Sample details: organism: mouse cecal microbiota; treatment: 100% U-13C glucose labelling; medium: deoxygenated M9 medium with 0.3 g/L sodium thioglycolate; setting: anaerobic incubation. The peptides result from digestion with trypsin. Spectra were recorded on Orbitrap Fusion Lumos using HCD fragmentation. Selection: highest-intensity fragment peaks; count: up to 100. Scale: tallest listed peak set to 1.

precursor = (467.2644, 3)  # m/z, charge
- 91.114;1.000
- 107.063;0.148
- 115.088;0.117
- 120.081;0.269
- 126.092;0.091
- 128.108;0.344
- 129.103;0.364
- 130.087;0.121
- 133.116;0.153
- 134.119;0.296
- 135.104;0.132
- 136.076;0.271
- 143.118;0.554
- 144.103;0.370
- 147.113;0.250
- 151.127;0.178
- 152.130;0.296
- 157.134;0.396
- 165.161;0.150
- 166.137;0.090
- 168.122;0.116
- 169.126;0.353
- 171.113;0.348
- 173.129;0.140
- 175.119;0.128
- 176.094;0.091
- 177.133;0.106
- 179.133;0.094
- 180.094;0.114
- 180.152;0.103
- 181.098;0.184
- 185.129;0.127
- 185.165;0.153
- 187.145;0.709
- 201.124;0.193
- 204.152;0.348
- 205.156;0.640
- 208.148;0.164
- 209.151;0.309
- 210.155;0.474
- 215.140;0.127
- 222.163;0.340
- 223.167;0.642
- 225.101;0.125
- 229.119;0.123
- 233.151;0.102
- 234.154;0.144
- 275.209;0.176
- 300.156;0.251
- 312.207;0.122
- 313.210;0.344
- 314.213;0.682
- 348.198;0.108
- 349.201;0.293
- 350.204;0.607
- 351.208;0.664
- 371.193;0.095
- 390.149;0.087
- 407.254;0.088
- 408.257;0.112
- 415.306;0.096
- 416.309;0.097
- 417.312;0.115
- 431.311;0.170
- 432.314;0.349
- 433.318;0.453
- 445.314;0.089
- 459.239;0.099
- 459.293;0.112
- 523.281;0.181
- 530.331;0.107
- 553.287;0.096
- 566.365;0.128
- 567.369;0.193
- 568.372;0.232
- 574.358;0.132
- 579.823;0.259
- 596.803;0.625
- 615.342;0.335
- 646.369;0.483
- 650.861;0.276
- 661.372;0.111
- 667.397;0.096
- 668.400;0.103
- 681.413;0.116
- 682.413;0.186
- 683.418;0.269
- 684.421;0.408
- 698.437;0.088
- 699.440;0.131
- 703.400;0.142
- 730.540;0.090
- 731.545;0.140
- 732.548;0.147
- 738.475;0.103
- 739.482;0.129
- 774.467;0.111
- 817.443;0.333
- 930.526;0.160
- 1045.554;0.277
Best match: VAALDLNEEAVKK - 0.99
Error: -0.3 ppm; Explained intensity: 17%; Cleavages seen: 11 of 12; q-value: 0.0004; Neutral mass: 1398.771 Da; Residues the ladder does not order: A10-V11
What each peak is: a2 143.118, y1-18 129.103, b2 171.113, y11^2+ 615.342, y7 817.443, y9 1045.554, y12^2+ 650.861, y10^2+ 579.823, y1 147.113, y9^2+ 523.281, y2 275.209, y8 930.526, y6 703.400, y5 574.358, y1-17 130.087, y4 445.314